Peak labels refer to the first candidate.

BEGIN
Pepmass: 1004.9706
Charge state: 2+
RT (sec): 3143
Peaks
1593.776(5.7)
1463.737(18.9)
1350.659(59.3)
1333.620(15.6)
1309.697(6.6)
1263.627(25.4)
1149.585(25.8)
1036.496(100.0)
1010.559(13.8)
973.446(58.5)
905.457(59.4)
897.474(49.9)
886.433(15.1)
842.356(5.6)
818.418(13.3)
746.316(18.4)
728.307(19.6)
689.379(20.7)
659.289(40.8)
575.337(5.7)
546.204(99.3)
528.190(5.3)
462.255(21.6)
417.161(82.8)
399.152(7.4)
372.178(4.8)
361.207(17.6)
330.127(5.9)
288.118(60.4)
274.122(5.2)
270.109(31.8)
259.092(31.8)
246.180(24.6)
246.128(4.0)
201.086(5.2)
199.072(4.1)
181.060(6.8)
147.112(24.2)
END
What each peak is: 147.112 y1, 246.180 y2, 361.207 y3, 462.255 y4, 575.337 y5, 689.379 y6, 818.418 y7, 905.457 y8, 1036.496 y9, 1149.585 y10, 1263.627 y11, 1350.659 y12, 1463.737 y13, 288.118 b3, 417.161 b4, 546.204 b5, 659.289 b6, 746.316 b7, 973.446 b9, 1333.620 y12-NH3, 199.072 b2-H2O, 270.109 b3-H2O, 399.152 b4-H2O, 528.190 b5-H2O, 728.307 b7-H2O, 842.356 b8-H2O, 201.086 internal AE, 259.092 internal EE, 330.127 internal AEE, 372.178 internal EEL
Putative IDs:
1) (+42.01)-SSAEELSNIMSENLTDVK (99%)
Backbone bonds with an ion: 15 of 17
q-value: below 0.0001
Organism: Nezara viridula
Measured neutral mass: 2007.927 Da

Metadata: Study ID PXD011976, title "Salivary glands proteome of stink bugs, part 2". Sample origin: Nezara viridula. Conditions of this sample: material: salivary glands; sex and stage: mature female; extract: soluble protein extract, trypsin digest. Peptides were produced with trypsin as the protease. The mass spectrometer used for acquisition was Q Exactive Plus.